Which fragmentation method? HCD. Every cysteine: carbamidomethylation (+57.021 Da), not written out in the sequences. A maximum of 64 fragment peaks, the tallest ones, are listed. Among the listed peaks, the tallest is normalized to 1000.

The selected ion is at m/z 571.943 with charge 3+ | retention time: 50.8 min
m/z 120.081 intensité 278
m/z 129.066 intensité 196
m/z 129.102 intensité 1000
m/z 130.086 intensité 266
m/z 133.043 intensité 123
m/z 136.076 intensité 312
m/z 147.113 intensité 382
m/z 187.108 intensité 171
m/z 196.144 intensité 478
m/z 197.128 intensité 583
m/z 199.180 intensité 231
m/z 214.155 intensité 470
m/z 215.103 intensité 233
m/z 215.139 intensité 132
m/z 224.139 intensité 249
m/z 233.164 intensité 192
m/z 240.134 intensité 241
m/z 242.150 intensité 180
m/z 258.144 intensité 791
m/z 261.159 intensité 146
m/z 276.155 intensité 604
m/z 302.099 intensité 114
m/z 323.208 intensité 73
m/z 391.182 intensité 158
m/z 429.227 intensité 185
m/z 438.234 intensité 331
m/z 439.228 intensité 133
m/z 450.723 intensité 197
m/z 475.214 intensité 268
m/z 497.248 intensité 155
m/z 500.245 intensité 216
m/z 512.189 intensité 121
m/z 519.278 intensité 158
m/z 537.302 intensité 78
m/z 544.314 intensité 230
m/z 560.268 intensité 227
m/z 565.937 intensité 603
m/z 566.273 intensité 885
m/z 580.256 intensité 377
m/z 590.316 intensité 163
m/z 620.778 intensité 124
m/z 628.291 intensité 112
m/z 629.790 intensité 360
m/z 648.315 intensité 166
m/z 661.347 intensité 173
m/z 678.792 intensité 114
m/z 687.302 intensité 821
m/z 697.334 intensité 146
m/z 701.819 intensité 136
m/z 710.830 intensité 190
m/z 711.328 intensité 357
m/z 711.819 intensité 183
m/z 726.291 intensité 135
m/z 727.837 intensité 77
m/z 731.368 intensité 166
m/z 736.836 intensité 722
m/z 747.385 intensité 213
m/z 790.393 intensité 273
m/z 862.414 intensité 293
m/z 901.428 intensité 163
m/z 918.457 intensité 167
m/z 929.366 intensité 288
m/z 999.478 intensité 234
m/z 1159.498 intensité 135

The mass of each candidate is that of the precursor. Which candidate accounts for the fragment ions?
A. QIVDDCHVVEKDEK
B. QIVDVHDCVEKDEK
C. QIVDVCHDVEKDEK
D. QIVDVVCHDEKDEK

Answer: C
Per candidate, the matched b and y ions number 10 for A, 12 for B, 15 for C and 11 for D.

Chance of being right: 0.99
Fragment annotation:
129.102 y1-H2O+
130.086 y1-NH3+
133.043 imm C(cam)
147.113 y1+
187.108 VD-CO internal
214.155 a2+
215.103 VD internal
224.139 b2-H2O+
242.150 b2+
258.144 y2-H2O+
276.155 y2+
323.208 b3-H2O+
391.182 y3+
438.234 b4-H2O+
475.214 b8-H2O++
500.245 y8++
512.189 DVCH internal
519.278 y4+
537.302 b5-H2O+
565.937 precursor-H2O+++
566.273 precursor-NH3+++
580.256 y9++
620.778 y10-H2O++
629.790 y10++
648.315 y5+
678.792 y11-NH3++
687.302 y11++
697.334 b6-H2O+
710.830 b12-H2O++
711.328 b12-NH3++
727.837 y12-H2O++
736.836 y12++
747.385 y6+
862.414 y7+
999.478 y8+
1159.498 y9+